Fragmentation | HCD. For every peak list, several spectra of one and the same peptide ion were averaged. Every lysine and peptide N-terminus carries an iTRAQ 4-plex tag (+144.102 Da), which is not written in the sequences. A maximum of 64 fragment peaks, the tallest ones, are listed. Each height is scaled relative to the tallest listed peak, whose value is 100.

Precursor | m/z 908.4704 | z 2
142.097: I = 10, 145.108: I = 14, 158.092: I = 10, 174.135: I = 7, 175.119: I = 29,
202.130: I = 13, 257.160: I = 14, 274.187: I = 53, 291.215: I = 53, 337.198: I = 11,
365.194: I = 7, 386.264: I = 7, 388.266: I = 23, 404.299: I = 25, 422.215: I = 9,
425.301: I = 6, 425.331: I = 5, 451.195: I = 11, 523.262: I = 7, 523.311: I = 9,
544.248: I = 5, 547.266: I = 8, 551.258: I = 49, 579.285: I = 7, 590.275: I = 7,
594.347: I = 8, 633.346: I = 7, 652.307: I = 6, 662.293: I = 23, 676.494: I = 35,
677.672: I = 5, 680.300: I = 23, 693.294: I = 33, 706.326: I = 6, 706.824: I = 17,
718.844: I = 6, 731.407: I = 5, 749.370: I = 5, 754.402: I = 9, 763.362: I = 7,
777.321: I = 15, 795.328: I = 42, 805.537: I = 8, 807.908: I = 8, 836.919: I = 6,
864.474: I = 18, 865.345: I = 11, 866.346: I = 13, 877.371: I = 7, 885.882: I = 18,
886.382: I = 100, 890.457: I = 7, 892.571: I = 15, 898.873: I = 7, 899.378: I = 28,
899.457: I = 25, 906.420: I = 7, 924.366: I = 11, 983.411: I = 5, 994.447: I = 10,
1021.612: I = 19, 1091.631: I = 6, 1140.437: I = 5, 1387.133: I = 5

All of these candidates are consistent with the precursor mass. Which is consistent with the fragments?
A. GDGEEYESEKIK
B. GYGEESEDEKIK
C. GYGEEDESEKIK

C
For the b and y ions, the match counts are 13 for A, 14 for B and 18 for C.

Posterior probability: 99%
Peak identities: y1 291.215 | y2 404.299 | y3 676.494 | y4 805.537 | y5 892.571 | y6 1021.612 | y8^2 633.346 | y11^2 807.908 | b1 202.130 | b2 365.194 | b3 422.215 | b4 551.258 | b5 680.300 | b6 795.328 | b7 924.366 | b9 1140.437 | b10^2 706.824 | b11^2 763.362 | y1-NH3 274.187 | b5-H2O 662.293 | b6-H2O 777.321 | a1 174.135 | a2 337.198 | a4 523.262 | a5 652.307 | p-H2O^2 899.457 | cleaved tag 145.108